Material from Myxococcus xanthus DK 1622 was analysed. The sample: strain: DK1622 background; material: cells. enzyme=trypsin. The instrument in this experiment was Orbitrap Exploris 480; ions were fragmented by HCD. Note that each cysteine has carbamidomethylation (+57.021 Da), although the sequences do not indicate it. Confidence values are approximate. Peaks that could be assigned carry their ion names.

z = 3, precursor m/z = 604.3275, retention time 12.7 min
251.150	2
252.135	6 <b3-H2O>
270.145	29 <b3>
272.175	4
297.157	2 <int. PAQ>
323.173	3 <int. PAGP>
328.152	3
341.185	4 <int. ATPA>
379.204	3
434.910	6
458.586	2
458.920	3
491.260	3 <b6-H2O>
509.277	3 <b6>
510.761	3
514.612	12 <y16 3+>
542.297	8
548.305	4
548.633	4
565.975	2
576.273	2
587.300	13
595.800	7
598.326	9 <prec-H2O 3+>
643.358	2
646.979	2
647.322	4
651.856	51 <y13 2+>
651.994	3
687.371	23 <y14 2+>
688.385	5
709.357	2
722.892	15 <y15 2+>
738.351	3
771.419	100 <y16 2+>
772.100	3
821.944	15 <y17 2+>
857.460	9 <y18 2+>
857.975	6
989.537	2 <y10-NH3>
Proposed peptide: PATPAAPAQPAGPRPNAAR, 90%
Elemental formula: C78H127N27O23
Calculated mass: 1809.9598 Da
Precursor error: +0.5 ppm
Species: Myxococcus xanthus
Neutral mass: 1809.961 Da
Residues whose order the peaks leave open: P7-R19